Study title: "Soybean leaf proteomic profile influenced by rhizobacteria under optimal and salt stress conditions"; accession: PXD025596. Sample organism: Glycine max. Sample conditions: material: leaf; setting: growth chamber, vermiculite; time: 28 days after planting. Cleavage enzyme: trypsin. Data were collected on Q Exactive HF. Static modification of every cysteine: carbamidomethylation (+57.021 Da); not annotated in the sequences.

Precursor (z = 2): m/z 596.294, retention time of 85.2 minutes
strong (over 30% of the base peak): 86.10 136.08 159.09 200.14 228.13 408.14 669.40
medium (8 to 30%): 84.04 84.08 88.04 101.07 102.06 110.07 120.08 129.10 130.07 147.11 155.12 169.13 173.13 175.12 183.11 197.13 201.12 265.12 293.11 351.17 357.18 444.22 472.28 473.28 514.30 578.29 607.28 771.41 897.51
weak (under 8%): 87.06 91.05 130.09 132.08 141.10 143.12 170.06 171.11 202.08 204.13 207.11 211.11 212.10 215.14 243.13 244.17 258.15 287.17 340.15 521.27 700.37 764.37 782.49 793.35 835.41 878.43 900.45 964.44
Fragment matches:
y_1	147.11
y_2	204.13
y_3	351.17
y_5	521.27
y_6	578.29
y_7	764.37
y_8	835.41
y_9	964.44
b_2	228.13
b_3	357.18
y_1-H2O	129.10
y_1-NH3	130.09
y_3-CH4SO	287.17
y_6-CH4SO	514.30
y_7-CH4SO	700.37
y_8-CH4SO	771.41
y_9-CH4SO	900.45
b_2-NH3	211.11
b_3-NH3	340.15
a_1	87.06
a_2	200.14
imm. E-H2O	84.04
imm. K-NH3	84.08
imm. L/I	86.10
imm. E	102.06
imm. W	159.09
Putative peptide: NIEAWGGLM(+15.99)GK - toss-up, 50%; alternatively NLEAWGGLM(+15.99)GK - toss-up, 50%
Measured neutral mass: 1190.573 Da